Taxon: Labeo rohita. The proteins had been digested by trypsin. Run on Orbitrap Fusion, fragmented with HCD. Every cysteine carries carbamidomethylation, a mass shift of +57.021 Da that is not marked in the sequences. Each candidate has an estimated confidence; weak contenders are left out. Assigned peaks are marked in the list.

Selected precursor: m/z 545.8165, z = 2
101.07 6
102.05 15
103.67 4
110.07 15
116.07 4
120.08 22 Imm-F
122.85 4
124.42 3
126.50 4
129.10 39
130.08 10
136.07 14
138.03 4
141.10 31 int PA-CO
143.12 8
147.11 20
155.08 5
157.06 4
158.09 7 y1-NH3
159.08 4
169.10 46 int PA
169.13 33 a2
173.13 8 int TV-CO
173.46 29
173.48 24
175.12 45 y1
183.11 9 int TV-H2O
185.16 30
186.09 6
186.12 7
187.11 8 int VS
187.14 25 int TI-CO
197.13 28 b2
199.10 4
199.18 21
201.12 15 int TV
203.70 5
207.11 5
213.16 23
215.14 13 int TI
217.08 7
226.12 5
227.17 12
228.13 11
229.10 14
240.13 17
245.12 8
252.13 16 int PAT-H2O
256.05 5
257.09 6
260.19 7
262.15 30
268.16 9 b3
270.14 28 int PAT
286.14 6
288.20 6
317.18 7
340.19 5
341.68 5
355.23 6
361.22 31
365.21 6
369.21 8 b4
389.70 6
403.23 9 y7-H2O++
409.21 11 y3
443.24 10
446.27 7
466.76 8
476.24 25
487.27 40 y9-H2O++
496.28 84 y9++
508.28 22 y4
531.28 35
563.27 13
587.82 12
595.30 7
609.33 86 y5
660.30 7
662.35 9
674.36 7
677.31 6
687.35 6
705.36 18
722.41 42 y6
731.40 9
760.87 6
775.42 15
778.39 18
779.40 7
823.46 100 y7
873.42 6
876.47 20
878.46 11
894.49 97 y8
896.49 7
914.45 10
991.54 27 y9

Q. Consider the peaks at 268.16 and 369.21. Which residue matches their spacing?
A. Observed difference: 101.05. Matching residue: threonine (T). Residue mass: 101.05.

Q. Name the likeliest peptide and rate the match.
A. VPATITVSFR
ID confidence: very high, 98%

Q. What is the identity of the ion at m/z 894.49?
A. The peak at m/z 894.49 is assigned to y8, which represents the last 8 residues (ATITVSFR), charge 1+.

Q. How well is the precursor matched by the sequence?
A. The theoretical value, m/z 545.8164, yields a relative error of +0.2 ppm.

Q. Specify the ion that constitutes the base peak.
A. The peak at m/z 823.46 is assigned to y7, which represents the last 7 residues (TITVSFR), charge 1+.

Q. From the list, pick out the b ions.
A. b2, b3 and b4.